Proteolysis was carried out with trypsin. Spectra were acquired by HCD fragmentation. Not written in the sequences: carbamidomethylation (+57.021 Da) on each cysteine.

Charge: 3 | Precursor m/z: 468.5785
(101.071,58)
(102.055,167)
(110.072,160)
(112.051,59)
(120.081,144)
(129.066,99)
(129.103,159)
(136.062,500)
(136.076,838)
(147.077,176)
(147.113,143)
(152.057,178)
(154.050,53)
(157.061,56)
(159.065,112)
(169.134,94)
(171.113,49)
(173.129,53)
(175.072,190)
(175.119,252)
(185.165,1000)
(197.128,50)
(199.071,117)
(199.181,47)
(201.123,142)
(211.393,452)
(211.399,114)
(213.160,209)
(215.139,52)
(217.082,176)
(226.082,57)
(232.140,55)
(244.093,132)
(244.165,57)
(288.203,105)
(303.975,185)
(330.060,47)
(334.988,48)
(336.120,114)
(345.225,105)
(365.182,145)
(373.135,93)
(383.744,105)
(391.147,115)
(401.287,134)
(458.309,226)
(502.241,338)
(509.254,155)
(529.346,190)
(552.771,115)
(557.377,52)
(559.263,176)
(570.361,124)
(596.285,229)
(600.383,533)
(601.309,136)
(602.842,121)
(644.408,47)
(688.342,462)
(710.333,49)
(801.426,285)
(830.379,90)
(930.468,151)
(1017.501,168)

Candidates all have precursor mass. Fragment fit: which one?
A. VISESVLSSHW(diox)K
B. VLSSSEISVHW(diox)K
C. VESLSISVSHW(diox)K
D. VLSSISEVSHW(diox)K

The peptide is VLSSSEISVHW(diox)K (B). Compare the matched b and y ions: 6 for A, 12 for B, 4 for C and 9 for D.

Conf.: 0.90
Marked peaks:
102.055 → E immonium
110.072 → H immonium
129.103 → y1-H2O
147.113 → y1
185.165 → a2
213.160 → b2
365.182 → y2
391.147 → SSSE internal
502.241 → y3
509.254 → y8²⁺
552.771 → y9²⁺
596.285 → y10²⁺
601.309 → y4
688.342 → y5
801.426 → y6
930.468 → y7
1017.501 → y8